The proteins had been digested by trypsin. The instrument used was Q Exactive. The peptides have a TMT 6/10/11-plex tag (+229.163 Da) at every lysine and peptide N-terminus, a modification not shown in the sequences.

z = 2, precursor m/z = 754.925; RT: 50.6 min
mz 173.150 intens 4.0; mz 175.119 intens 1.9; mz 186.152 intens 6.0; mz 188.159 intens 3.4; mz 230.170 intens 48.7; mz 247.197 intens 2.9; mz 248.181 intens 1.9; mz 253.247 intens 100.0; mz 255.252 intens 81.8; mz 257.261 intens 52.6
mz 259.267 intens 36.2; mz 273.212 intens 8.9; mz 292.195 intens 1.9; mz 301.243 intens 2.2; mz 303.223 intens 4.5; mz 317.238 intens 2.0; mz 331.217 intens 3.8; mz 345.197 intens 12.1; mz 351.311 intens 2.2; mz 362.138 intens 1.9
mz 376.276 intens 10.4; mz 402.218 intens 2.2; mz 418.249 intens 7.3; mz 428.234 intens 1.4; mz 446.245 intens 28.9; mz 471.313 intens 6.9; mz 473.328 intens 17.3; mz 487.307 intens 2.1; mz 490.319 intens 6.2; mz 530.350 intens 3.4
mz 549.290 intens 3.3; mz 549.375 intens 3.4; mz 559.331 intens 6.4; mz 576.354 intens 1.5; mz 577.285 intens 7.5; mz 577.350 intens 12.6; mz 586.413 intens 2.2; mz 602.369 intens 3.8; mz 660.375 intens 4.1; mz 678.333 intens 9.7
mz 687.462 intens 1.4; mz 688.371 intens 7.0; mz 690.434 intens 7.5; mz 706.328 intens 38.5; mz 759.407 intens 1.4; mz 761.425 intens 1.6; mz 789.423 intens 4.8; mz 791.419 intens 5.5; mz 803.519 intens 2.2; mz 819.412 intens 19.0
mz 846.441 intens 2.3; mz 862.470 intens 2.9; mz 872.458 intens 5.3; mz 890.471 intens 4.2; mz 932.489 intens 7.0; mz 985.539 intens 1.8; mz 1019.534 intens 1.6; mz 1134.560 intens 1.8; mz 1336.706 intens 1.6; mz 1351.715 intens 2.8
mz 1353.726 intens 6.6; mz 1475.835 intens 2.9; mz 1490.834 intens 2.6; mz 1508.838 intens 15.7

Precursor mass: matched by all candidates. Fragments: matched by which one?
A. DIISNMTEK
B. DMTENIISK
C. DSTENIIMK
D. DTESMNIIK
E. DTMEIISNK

Final answer: E, DTMEIISNK.

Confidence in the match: 0.99
Ion assignments:
230.170 → whole tag
706.328 → b4
446.245 → b2
819.412 → b5
1508.838 → parent
577.350 → y3
345.197 → b1
376.276 → y1
678.333 → a4
690.434 → y4
577.285 → b3
418.249 → a2
932.489 → b6
490.319 → y2
791.419 → a5
549.290 → a3
803.519 → y5
362.138 → int. TME
1019.534 → b7
428.234 → b2-H2O